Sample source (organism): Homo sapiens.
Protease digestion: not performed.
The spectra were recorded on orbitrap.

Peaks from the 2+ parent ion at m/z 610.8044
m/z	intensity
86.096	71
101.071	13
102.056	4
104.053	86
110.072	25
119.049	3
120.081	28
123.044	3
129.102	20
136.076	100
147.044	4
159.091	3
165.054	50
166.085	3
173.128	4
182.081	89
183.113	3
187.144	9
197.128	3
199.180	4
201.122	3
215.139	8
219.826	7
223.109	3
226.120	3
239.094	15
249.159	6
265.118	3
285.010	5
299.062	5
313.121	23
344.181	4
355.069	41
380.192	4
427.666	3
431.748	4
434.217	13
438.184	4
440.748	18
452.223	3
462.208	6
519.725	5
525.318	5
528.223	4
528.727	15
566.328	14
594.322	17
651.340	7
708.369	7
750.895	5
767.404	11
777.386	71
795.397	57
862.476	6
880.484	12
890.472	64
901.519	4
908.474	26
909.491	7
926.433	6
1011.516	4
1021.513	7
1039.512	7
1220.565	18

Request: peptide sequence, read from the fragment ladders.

The precursor is at m/z 610.8044, its charge is 2+, and its neutral mass is 1219.594 Da.

From the N-terminus, the b series, with one proton (1.007) as its origin:
b2 215.139: +214.132 = possibly L/I + T (order not shown)
b3 344.181: +129.042 = E
b5 594.322: +250.141 = possibly H + L/I (order not shown)
b6 651.340: +57.018 = G
b7 708.369: +57.029 = G
b8 795.397: +87.028 = S
b9 908.474: +113.077 = L/I
b10 1039.512: +131.038 = M
The gap from the last b ion to the whole peptide (MH+, less water) is 163.08, which corresponds to Y

These singly charged ions give only part of the sequence: [214.132]E[250.141]GGSLMY. Leu and Ile weigh the same, so both are written L.

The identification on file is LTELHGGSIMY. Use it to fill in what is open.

The gap of 214.132 is LT, calculated 214.132.
The gap of 250.141 is LH, calculated 250.143.
Whole peptide: calculated 1219.591 Da, measured 1219.594.

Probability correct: 98%
Identified fragments: 86.096 -> immonium L/I, 102.056 -> immonium E, 104.053 -> immonium M, 110.072 -> immonium H, 136.076 -> immonium Y, 173.128 -> internal SI-CO, 182.081 -> y1, 183.113 -> internal SI-H2O, 187.144 -> a2, 197.128 -> b2-H2O, 201.122 -> internal SI, 215.139 -> b2, 313.121 -> y2, 344.181 -> b3, 380.192 -> internal ELH, 566.328 -> a5, 594.322 -> b5, 651.340 -> b6, 708.369 -> b7, 767.404 -> a8, 777.386 -> b8-H2O, 795.397 -> b8, 880.484 -> a9, 890.472 -> b9-H2O, 908.474 -> b9, 1021.513 -> b10-H2O, 1039.512 -> b10